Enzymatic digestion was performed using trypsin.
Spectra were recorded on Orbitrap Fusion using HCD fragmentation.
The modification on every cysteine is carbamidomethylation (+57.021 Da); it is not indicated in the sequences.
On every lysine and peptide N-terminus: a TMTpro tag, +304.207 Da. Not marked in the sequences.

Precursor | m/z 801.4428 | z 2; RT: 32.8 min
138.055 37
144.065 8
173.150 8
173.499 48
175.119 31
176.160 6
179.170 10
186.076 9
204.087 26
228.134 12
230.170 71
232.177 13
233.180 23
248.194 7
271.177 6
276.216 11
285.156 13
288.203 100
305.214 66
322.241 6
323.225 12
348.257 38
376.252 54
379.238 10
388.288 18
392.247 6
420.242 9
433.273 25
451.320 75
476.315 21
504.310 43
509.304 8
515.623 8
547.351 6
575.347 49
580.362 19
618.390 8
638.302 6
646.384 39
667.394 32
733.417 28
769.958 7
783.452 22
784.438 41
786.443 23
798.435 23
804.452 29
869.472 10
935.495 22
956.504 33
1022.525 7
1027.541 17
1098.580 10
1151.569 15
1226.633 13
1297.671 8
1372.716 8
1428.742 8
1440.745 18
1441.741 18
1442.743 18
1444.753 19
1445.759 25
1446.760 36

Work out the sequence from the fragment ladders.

Charge 2+ and m/z 801.4428 put the neutral mass of the precursor at 1600.871 Da.

y series read C-terminus first; origin at water plus a proton (19.018):
y1 451.320: +432.302 = K(+304.21)
y2 580.362: +129.042 = E
y3 667.394: +87.032 = S
y4 798.435: +131.041 = M
y5 869.472: +71.037 = A
y6 956.504: +87.032 = S
y7 1027.541: +71.037 = A
y8 1098.580: +71.039 = A
y 1226.633: +128.053 = a gap that fits Q, or A + G (order open)
Subtracting the last y ion from MH+: 375.25 = A with the terminal +304.21

Reading the b ions from the N-terminus, with a proton (1.007) as the start:
b1 376.252: +375.245 = A with the terminal +304.21
b2 433.273: +57.021 = G
b3 504.310: +71.037 = A
b4 575.347: +71.037 = A
b5 646.384: +71.037 = A
b6 733.417: +87.033 = S
b7 804.452: +71.035 = A
b8 935.495: +131.043 = M
b9 1022.525: +87.030 = S
b10 1151.569: +129.044 = E
Last b ion to MH+ minus water: 432.30 = K(+304.21)

AGAAASAMSEK, calculated mass 1600.874 Da, is the peptide that was matched.

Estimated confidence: 99%
Assignments: whole tag = 305.214, a1 = 348.257, b1 = 376.252, b2 = 433.273, y1 = 451.320, a3 = 476.315, b3 = 504.310, a4 = 547.351, b4 = 575.347, y2 = 580.362, a5 = 618.390, b5 = 646.384, y3 = 667.394, b6 = 733.417, b7-H2O = 786.443, y4 = 798.435, b7 = 804.452, y5 = 869.472, b8 = 935.495, y6 = 956.504, b9 = 1022.525, y7 = 1027.541, y8 = 1098.580, b10 = 1151.569, y10 = 1226.633